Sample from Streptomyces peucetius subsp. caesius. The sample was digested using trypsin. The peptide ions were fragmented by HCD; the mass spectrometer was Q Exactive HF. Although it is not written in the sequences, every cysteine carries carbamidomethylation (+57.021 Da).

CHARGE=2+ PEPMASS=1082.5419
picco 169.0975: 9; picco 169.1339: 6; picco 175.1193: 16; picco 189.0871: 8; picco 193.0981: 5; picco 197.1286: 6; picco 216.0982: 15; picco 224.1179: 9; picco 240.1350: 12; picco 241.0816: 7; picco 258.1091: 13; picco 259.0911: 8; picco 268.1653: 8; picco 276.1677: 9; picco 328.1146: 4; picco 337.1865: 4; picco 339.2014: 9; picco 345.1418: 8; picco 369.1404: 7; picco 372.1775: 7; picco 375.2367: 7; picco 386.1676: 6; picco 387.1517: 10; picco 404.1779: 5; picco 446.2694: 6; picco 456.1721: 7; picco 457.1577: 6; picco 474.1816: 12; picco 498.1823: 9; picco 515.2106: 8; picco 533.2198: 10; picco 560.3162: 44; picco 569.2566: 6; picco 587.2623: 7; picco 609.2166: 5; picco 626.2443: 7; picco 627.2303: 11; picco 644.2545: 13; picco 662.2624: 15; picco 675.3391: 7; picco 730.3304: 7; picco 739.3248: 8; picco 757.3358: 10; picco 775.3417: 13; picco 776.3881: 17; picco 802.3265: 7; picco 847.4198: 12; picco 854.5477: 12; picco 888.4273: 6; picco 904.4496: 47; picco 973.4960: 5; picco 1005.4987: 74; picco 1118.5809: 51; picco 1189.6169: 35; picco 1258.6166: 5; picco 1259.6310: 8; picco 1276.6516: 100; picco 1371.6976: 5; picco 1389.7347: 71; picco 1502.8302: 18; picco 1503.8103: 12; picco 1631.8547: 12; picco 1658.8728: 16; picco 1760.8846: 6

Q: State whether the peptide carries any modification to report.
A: No.

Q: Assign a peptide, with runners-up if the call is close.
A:
#1 STSQEEIISAITGATDNAVTR, 99%

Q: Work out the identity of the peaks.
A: 175.1193 = y1 | 189.0871 = b2 | 216.0982 = internal SQ | 241.0816 = internal EE-H2O | 258.1091 = b3-H2O | 259.0911 = internal EE | 276.1677 = y2 | 345.1418 = internal SQE | 372.1775 = internal EEI | 375.2367 = y3 | 386.1676 = b4-H2O | 387.1517 = b4-NH3 | 404.1779 = b4 | 446.2694 = y4 | 474.1816 = internal SQEE | 515.2106 = b5-H2O | 533.2198 = b5 | 560.3162 = y5 | 644.2545 = b6-H2O | 662.2624 = b6 | 675.3391 = y6 | 757.3358 = b7-H2O | 775.3417 = b7 | 776.3881 = y7 | 847.4198 = y8 | 888.4273 = b8 | 904.4496 = y9 | 1005.4987 = y10 | 1118.5809 = y11 | 1189.6169 = y12 | 1259.6310 = y13-NH3 | 1276.6516 = y13 | 1389.7347 = y14 | 1502.8302 = y15 | 1631.8547 = y16 | 1760.8846 = y17

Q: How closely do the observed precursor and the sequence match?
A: The calculated m/z comes out at 1082.5400, for an error of +1.7 ppm.

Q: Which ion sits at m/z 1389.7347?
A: The peak at m/z 1389.7347 is y14: the last 14 residues (ISAITGATDNAVTR), charge 1+.